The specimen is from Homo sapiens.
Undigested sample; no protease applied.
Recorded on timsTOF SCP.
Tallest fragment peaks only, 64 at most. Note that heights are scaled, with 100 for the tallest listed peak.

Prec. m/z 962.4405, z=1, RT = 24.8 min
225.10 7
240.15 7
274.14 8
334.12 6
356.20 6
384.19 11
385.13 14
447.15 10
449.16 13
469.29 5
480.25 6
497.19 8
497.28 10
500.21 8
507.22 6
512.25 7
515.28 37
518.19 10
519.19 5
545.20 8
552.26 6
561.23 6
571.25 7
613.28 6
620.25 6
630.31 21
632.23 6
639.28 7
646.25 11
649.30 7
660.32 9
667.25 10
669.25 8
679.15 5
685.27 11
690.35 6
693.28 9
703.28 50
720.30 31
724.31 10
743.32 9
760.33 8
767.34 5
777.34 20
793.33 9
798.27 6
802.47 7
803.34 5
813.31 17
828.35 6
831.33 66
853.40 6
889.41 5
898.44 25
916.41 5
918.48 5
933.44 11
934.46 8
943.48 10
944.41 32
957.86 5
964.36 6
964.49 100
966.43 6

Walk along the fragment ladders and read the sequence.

The neutral mass of the precursor (m/z 962.4405, 1+) is 961.433 Da.

Reading from the C-terminal end, the y series starts at water plus a proton (19.018):
y(n) 515.28: +496.26 = an unassigned stretch
y(n) 630.31: +115.03 = D
y(n) 777.34: +147.03 = M(+15.99)
Difference between MH+ and the last y ion: 185.10 = a gap that may be G + K (this step gives no order)

The b ions, taken from the N-terminus, build up from a proton (1.007):
b(n) 545.20: +544.19 = an unassigned stretch
b(n) 632.23: +87.03 = S
b(n) 703.28: +71.05 = A
b(n) 831.33: +128.05 = Q
Between the last b ion and the whole peptide (MH+ - H2O): 113.10 = L/I

Joining the ladders at b 545.20 and y 515.28: 97.03 = P

Together the steps give {185.10}M[Oxidation]DPSAQL, with each open stretch written as its mass. I and L are not distinguished.

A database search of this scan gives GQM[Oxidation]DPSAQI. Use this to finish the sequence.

GQ weighs 185.080, for the gap of 185.10.
Whole peptide: calculated 961.417 Da, measured 961.433.

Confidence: 99%
What each peak is:
internal-PSAQ	384.19
internal-M[Oxidation]DPS	447.15
y_5-H2O	497.28
y_5	515.28
b_5	545.20
y_6-NH3	613.28
y_6	630.31
b_6	632.23
b_7-CH4SO	639.28
b_7-H2O	685.27
b_7	703.28
y_7-NH3	760.33
b_8-CH4SO	767.34
y_7	777.34
a_8	803.34
b_8-H2O	813.31
b_8	831.33
precursor-CH4SO	898.44
precursor-H2O	944.41